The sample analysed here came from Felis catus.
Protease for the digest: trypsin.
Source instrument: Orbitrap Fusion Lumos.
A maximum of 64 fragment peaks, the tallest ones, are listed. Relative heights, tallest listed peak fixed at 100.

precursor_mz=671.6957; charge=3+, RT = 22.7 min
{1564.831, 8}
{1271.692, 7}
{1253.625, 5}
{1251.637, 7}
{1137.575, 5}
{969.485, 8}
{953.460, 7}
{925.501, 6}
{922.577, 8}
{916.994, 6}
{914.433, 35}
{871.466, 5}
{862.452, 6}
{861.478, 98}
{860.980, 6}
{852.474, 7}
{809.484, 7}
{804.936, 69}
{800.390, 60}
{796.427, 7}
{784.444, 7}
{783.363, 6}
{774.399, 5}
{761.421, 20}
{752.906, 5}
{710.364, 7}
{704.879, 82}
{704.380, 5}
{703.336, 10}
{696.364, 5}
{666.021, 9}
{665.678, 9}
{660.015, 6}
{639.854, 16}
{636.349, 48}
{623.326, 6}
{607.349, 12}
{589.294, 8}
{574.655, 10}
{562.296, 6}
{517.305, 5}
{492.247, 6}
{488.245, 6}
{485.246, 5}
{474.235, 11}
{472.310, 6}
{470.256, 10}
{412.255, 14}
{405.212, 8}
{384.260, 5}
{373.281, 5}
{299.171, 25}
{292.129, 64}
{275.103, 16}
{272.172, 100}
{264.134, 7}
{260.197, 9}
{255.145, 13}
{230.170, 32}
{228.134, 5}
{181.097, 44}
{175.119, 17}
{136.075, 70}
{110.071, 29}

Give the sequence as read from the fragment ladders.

With m/z 671.6957 and charge 3+, the precursor has a neutral mass of 2012.065 Da.

The y ions, taken from the C-terminus, build up from water plus a proton (19.018):
y1 175.119: +156.101 = R
y2 272.172: +97.053 = P
y4 488.245: +216.073 = tentatively D + T, or E + S, order unknown
y5 589.294: +101.049 = T
y6 703.336: +114.042 = N
y7 800.390: +97.054 = P
y8 914.433: +114.043 = N
y9 1271.692: +357.259 = K(+229.16)
From the last y ion to the intact peptide (MH+): 741.38 = an unread stretch

From the N-terminus, the b series, with one proton (1.007) as its origin:
b2 292.129: +291.122 = tentatively Q + Y, order unknown
b3 405.212: +113.083 = L/I
b4 492.247: +87.035 = S

Given the precursor mass, the b ion at 492.247 and the y ion at 1271.692 break bonds that are 250.14 apart: tentatively H + L/I, order unknown

Together the steps give [291.122 Da]LS[250.14 Da]K[TMT6plex]NPNT[216.073 Da]PR, with each open stretch written as its mass. L stands for leucine or isoleucine, which have the same mass.

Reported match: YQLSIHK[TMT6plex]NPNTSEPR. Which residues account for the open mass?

291.122: YQ, 291.122 by calculation
250.14: IH, 250.143 by calculation
216.073: SE, 216.075 by calculation
The peptide's calculated mass is 2012.064 Da.

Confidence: 0.99
Peak assignments: 175.12 = y1 | 272.17 = y2 | 488.25 = y4 | 589.29 = y5 | 703.34 = y6 | 800.39 = y7 | 914.43 = y8 | 1271.69 = y9 | 636.35 = y9(2+) | 704.88 = y10(2+) | 761.42 = y11(2+) | 804.94 = y12(2+) | 861.48 = y13(2+) | 574.66 = y13(3+) | 925.50 = y14(2+) | 292.13 = b2 | 405.21 = b3 | 492.25 = b4 | 607.35 = b8(2+) | 255.15 = y2-NH3 | 783.36 = y7-NH3 | 696.36 = y10-NH3(2+) | 752.91 = y11-NH3(2+) | 796.43 = y12-NH3(2+) | 852.47 = y13-H2O(2+) | 916.99 = y14-NH3(2+) | 275.10 = b2-NH3 | 474.24 = b4-H2O | 704.38 = b10-NH3(2+) | 862.45 = b13-H2O(2+) | 264.13 = a2 | 666.02 = prec-NH3(3+) | 472.31 = K[TMT6plex]N internal | 110.07 = Imm-H | 136.08 = Imm-Y | 230.17 = tag ion